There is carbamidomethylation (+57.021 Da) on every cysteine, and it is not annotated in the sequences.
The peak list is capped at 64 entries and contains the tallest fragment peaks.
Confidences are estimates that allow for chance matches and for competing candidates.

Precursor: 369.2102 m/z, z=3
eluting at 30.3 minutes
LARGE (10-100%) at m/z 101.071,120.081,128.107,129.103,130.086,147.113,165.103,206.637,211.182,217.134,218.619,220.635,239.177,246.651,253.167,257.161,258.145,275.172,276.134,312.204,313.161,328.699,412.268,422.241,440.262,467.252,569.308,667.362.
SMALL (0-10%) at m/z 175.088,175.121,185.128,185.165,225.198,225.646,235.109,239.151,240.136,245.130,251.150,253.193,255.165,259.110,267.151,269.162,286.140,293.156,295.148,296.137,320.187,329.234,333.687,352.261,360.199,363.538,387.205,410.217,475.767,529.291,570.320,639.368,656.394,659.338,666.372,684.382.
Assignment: (ac)-LRQPFFQK
Probability: 0.99
PTMs: acetylation on the N-terminus
Error: +0.7 ppm
Explained intensity: 66%
Bond coverage: 7 of 7
Precursor neutral mass: 1104.609 Da
Ions assigned:
  440.262 b3
  120.081 immonium F
  422.241 y3
  128.107 a1
  258.145 y2-17
  129.103 y1-18
  147.113 y1
  276.134 int FQ
  220.635 b3^2
  569.308 y4
  312.204 b2
  275.172 y2
  257.161 y2-18
  130.086 y1-17
  101.071 immonium Q
  467.252 y7-17^2
  412.268 a3
  217.134 int PF-28
  667.362 b5-17
  684.382 b5
  475.767 y7^2
  333.687 y5^2
  245.130 int PF
  529.291 int RQPF
  656.394 a5
  363.538 p-17^3
  269.162 b4^2

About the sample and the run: The material is from Homo sapiens. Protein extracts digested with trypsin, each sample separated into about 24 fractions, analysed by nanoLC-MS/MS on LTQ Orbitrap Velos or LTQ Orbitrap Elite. Proteins were digested with trypsin. Fragmentation: HCD.